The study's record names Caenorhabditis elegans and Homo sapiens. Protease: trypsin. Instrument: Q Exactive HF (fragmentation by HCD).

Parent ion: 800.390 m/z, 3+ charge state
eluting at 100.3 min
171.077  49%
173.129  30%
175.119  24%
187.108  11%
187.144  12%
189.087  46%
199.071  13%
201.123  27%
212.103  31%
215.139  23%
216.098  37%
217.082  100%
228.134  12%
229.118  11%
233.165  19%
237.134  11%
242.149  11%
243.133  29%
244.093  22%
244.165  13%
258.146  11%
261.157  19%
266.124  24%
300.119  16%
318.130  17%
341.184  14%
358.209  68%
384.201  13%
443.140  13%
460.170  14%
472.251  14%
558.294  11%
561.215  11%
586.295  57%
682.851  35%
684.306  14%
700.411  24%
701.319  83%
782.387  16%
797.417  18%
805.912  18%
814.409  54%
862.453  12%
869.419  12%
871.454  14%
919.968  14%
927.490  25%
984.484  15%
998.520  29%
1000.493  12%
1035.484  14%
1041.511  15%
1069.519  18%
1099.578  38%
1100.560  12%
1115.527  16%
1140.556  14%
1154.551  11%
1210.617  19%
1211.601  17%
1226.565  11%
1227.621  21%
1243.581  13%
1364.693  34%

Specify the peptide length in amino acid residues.
21 residues.

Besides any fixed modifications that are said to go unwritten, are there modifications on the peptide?
Modified: yes (deamidation on N16).

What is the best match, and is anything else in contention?
1) TDTNEDIFVHQTAIIN(deam)NNPNK | high, 95%

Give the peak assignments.
189.09 a2
199.07 b2-H2O
201.12 int. DI-CO
212.10 int. NP
216.10 int. TN
217.08 b2
229.12 int. DI
237.13 int. VH
244.09 int. NE
261.16 y2
266.12 int. HQ
300.12 b3-H2O
318.13 b3
341.18 y3-NH3
358.21 y3
384.20 int. FVH
460.17 int. DTNE
472.25 y4
561.22 b5
586.30 y5
682.85 y12^2
684.31 y6-NH3
701.32 y6
797.42 y14-NH3^2
805.91 y14^2
814.41 y7
862.45 y15^2
919.97 y16^2
927.49 y8
984.48 y17^2
998.52 y9
1041.51 y18^2
1099.58 y10
1140.56 y20-H2O^2
1210.62 y11-NH3
1227.62 y11
1364.69 y12

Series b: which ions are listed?
b2, b3 and b5.

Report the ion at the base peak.
m/z 217.082: b2, the first 2 residues (TD), charge 1+.